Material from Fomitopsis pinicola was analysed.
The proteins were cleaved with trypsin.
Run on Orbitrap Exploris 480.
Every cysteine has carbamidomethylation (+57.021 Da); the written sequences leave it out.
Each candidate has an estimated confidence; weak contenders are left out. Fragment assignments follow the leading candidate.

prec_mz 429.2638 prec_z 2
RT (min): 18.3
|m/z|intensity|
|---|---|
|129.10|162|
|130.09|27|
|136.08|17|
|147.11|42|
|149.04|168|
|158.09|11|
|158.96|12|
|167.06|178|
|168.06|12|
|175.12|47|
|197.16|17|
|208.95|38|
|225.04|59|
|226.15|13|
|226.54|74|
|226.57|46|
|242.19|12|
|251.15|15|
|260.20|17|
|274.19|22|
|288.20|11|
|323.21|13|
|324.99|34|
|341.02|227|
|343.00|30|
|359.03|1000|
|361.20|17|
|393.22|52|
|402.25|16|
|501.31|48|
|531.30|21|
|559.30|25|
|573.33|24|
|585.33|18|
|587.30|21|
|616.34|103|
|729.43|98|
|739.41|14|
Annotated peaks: 175.12 [y1], 402.25 [y3], 501.31 [y4], 616.34 [y5], 729.43 [y6], 242.19 [b2], 158.09 [y1-NH3]
Proposed peptides:
1. KLDVINR, 90%
Chemical formula: C37H68N12O11 | Share of listed intensity explained: 12% | Bonds covered: 5 of 6 | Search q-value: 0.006 | Neutral mass: 856.513 Da | Stretches of unproven order: I5-N6